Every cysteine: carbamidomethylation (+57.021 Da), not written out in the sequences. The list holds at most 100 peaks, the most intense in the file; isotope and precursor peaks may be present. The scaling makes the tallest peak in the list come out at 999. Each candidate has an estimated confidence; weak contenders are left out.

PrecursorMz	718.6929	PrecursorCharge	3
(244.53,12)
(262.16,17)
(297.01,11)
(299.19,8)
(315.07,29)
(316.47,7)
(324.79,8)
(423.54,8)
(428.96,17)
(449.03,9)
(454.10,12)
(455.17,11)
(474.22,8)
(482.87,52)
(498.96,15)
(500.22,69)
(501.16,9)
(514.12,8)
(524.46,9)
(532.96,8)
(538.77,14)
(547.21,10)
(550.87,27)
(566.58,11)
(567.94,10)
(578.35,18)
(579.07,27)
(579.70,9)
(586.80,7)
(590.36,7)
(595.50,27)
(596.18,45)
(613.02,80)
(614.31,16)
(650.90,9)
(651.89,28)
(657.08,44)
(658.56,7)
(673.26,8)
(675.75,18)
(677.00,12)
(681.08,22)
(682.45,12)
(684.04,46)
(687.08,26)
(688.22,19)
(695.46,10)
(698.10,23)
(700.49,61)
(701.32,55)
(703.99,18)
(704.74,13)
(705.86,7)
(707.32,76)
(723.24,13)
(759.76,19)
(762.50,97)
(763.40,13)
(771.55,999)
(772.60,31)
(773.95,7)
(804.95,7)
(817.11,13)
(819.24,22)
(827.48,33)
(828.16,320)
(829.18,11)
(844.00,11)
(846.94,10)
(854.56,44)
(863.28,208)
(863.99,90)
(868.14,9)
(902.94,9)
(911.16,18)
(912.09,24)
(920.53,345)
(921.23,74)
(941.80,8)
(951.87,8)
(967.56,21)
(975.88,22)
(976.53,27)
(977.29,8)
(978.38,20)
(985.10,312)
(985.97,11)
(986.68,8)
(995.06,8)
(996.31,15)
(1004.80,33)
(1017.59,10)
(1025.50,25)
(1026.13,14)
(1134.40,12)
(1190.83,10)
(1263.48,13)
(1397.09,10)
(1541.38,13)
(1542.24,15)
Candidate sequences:
- NAENAIPPYTKNQEHDGKK, confident, 99%
Modified residues: none | Calculated mass: 2153.0501 Da | Precursor mass error: +3.1 ppm | Explained intensity: 59% | Backbone bonds with an ion: 6 of 18 | Species: Trichococcus patagoniensis
Identified fragments: y13 2+ (771.55), y14 2+ (828.16), y15 2+ (863.28), y16 2+ (920.53), y17 2+ (985.10), b3 (315.07), b5 (500.22), b18 2+ (1004.80), y13-H2O 2+ (762.50), b6-NH3 (596.18), b5 isotope (501.16)

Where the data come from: The biological material was derived from Trichococcus patagoniensis. The sample: strain: DSM 18806T; material: cells; treatment: growth at 30 °C; extract: French press lysate, in-gel tryptic digest; fraction: gel slice b. Protein cleavage by trypsin. Fragmentation: CID; instrument: LTQ Orbitrap. Expect fragment mass errors of up to 0.5 m/z.